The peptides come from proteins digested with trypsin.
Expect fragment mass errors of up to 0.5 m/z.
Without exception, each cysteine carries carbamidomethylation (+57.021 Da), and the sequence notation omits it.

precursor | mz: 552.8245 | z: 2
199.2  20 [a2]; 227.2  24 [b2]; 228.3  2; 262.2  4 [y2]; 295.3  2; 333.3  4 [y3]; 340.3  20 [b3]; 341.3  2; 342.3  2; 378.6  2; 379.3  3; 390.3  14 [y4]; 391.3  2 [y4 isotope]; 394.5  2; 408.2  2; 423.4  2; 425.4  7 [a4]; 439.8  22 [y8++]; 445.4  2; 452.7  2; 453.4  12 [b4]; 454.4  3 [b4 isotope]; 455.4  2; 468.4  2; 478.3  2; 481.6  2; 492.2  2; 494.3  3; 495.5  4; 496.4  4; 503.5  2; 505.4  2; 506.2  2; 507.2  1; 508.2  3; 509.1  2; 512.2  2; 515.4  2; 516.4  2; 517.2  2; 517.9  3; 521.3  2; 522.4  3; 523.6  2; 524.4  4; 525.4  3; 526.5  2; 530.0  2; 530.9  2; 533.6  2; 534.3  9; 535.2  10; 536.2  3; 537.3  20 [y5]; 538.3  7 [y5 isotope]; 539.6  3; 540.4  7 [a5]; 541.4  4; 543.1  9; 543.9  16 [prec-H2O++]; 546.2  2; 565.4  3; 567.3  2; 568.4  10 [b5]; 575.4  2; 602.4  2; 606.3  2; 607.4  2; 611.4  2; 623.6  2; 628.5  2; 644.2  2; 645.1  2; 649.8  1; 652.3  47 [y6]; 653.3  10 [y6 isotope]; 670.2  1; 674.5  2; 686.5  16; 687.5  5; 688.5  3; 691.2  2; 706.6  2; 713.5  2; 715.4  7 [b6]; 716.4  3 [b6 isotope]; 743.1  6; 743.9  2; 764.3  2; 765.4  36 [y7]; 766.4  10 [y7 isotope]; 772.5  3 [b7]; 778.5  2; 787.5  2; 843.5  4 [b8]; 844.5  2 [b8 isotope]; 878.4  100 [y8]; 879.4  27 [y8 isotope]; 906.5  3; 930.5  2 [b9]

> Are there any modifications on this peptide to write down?
No, nothing to report.

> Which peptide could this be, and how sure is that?
LILLDFGASR
Chance of being right: 99%

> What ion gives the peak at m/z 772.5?
m/z 772.5: b7, the first 7 residues (LILLDFG), charge 1+.

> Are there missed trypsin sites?
Zero missed sites.